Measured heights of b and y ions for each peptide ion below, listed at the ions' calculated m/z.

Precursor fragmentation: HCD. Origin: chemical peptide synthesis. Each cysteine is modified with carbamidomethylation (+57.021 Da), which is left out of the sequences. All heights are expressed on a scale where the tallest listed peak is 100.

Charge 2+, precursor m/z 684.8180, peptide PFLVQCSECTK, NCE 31
147.113   5.3 "y1"; 245.128   100.0 "b2"; 248.160   7.1 "y2"; 358.213   68.9 "b3"; 408.191   14.7 "y3"; 456.681   2.2 "y7++"
457.281   13.2 "b4"; 506.215   2.0 "y8++"; 537.234   6.5 "y4"; 562.757   1.4 "y9++"; 585.340   4.0 "b5"; 624.266   14.2 "y5"
636.292   1.7 "y10++"; 745.370   1.6 "b6"; 784.296   29.4 "y6"; 832.402   0.8 "b7"; 912.355   39.2 "y7"; 961.445   1.7 "b8"
1011.423   44.2 "y8"; 1121.475   0.8 "b9"; 1124.507   40.7 "y9"; 1271.576   12.8 "y10"

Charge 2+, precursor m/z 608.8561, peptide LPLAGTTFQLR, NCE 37
175.119   8.8 "y1"; 211.144   44.6 "b2"; 288.203   2.4 "y2"; 324.228   5.9 "b3"; 395.265   3.1 "b4"; 416.262   2.9 "y3"
452.287   0.3 "b5"; 552.314   4.1 "y10++"; 563.330   5.9 "y4"; 664.378   9.6 "y5"; 765.425   10.6 "y6"; 822.447   52.1 "y7"
893.484   100.0 "y8"; 1006.568   54.1 "y9"; 1103.621   9.3 "y10"

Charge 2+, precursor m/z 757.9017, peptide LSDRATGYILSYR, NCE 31
175.119   100.0 "y1"; 201.123   13.9 "b2"; 472.251   23.9 "b4"; 600.330   91.0 "y10++"; 701.358   12.0 "b7"; 701.360   12.0 "y12++"
814.446   11.7 "y6"; 864.421   16.3 "b8"; 871.467   18.9 "y7"; 972.515   33.1 "y8"; 977.505   24.2 "b9"; 1043.552   33.4 "y9"
1090.589   23.8 "b10"; 1177.621   17.0 "b11"; 1340.684   20.6 "b12"

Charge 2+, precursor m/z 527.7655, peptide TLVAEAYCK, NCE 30
147.113   9.0 "y1"; 215.139   95.4 "b2"; 307.143   23.3 "y2"; 314.207   14.0 "b3"; 385.245   2.3 "b4"; 420.700   4.3 "y7++"
470.207   14.5 "y3"; 541.244   20.2 "y4"; 670.286   26.0 "y5"; 741.324   75.5 "y6"; 748.388   1.4 "b7"; 840.392   100.0 "y7"
953.476   2.7 "y8"

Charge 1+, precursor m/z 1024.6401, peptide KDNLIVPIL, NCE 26
244.129   1.0 "b2"; 342.239   2.2 "y3"; 358.172   0.9 "b3"; 441.307   3.1 "y4"; 471.256   5.0 "b4"; 584.340   17.4 "b5"
683.409   100.0 "b6"; 780.461   2.6 "b7"; 893.545   11.0 "b8"

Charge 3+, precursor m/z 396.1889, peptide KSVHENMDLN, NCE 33
133.061   100.0 "y1"; 216.134   1.4 "b2"; 246.145   2.1 "y2"; 291.156   3.4 "b5++"; 315.203   2.0 "b3"; 348.177   46.9 "b6++"
413.697   10.4 "b7++"; 452.262   14.1 "b4"; 471.211   56.6 "b8++"; 527.753   0.9 "b9++"; 581.304   7.6 "b5"; 695.347   8.4 "b6"
826.388   3.0 "b7"; 941.415   21.2 "b8"

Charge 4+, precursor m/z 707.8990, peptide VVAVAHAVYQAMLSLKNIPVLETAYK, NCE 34
147.113   31.8 "y1"; 199.144   18.6 "b2"; 270.181   14.4 "b3"; 310.176   47.8 "y2"; 381.213   25.6 "y3"; 460.758   28.7 "y8++"
482.261   25.4 "y4"; 555.309   5.0 "b11++"; 611.304   18.7 "y5"; 638.369   12.1 "y11++"; 648.383   9.3 "b7"; 724.388   55.6 "y6"
738.427   14.5 "y13++"; 794.969   11.2 "y14++"; 823.456   21.3 "y7"; 841.477   13.5 "b16++"; 860.489   14.9 "y15++"; 877.484   14.4 "y24+++"
896.008   9.2 "y16++"; 898.498   11.0 "b17++"; 920.509   100.0 "y8"; 1033.593   15.6 "y9"; 1038.573   6.9 "b10"; 1147.636   21.7 "y10"
1275.731   12.2 "y11"

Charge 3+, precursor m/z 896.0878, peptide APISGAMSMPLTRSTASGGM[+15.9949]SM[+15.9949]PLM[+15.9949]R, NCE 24
169.097   73.3 "b2"; 175.119   7.7 "y1"; 282.181   50.5 "b3"; 369.213   37.8 "b4"; 426.235   23.2 "b5"; 497.272   36.4 "b6"
532.291   13.0 "y4"; 628.312   28.0 "b7"; 715.344   11.8 "b8"; 751.379   9.2 "b15++"; 765.347   5.2 "y14++"; 786.897   6.1 "b16++"
815.871   4.4 "y15++"; 830.413   6.8 "b17++"; 872.413   54.9 "y16++"; 887.435   11.9 "b19++"; 920.939   80.3 "y17++"; 943.438   6.4 "b10"
960.952   46.4 "b20++"; 986.460   30.1 "y18++"; 1027.437   4.7 "y9"; 1029.976   67.1 "y19++"; 1095.496   49.1 "y20++"; 1114.469   4.9 "y10"
1131.014   22.5 "y21++"; 1159.525   57.7 "y22++"; 1203.041   100.0 "y23++"; 1259.583   31.7 "y24++"

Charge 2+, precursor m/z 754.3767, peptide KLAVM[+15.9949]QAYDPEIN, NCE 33
133.061   64.4 "y1"; 242.186   4.0 "b2"; 246.145   61.2 "y2"; 313.223   6.1 "b3"; 344.197   4.9 "b6++"; 379.715   7.5 "b7++"
412.292   17.5 "b4"; 461.247   1.5 "b8++"; 472.240   32.1 "y4"; 518.760   15.1 "b9++"; 559.327   9.7 "b5"; 567.287   6.2 "b10++"
587.267   2.5 "y5"; 631.808   3.2 "b11++"; 687.386   11.6 "b6"; 758.423   24.1 "b7"; 921.486   24.9 "b8"; 1036.513   100.0 "b9"
1133.566   1.3 "b10"; 1262.609   44.0 "b11"; 1375.693   0.9 "b12"

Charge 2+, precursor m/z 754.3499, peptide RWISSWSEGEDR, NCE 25
175.119   98.0 "y1"; 290.146   100.0 "y2"; 456.272   5.6 "b3"; 476.210   46.2 "y4"; 543.304   5.8 "b4"; 630.336   5.7 "b5"
816.415   12.9 "b6"; 903.447   8.8 "b7"; 1032.490   47.7 "b8"; 1052.428   7.6 "y9"; 1089.511   8.0 "b9"; 1165.512   8.4 "y10"
1218.554   63.5 "b10"; 1333.581   74.6 "b11"; 1351.591   41.1 "y11"

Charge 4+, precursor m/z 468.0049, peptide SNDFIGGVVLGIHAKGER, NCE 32
175.119   13.9 "y1"; 202.082   7.6 "b2"; 317.109   19.0 "b3"; 327.526   2.6 "y9+++"; 349.191   37.6 "y6++"; 361.183   8.7 "y3"
405.733   8.2 "y7++"; 434.243   75.3 "y8++"; 464.178   10.6 "b4"; 489.278   12.8 "y4"; 490.785   100.0 "y9++"; 540.320   64.6 "y10++"
560.315   27.6 "y5"; 577.262   3.3 "b5"; 589.854   4.4 "y11++"; 618.365   7.4 "y12++"; 646.875   23.0 "y13++"; 691.305   6.0 "b7"
697.374   22.9 "y6"; 703.417   3.5 "y14++"; 790.373   4.4 "b8"; 810.458   2.6 "y7"; 867.480   16.9 "y8"; 889.441   1.8 "b9"
980.564   5.4 "y9"

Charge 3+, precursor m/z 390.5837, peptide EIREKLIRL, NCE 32
132.102   1.1 "y1"; 144.605   0.1 "y2++"; 201.147   1.7 "y3++"; 243.134   0.5 "b2"; 257.689   2.5 "y4++"; 288.203   47.5 "y2"
321.737   1.2 "y5++"; 328.690   0.2 "b5++"; 385.232   3.9 "b6++"; 386.258   0.1 "y6++"; 401.287   100.0 "y3"; 441.774   0.2 "b7++"
464.309   26.0 "y7++"; 514.371   41.4 "y4"; 519.825   3.8 "b8++"; 520.851   12.5 "y8++"; 528.278   4.7 "b4"; 642.466   2.0 "y5"
656.373   6.8 "b5"; 769.457   0.4 "b6"; 771.509   1.0 "y6"; 882.541   0.1 "b7"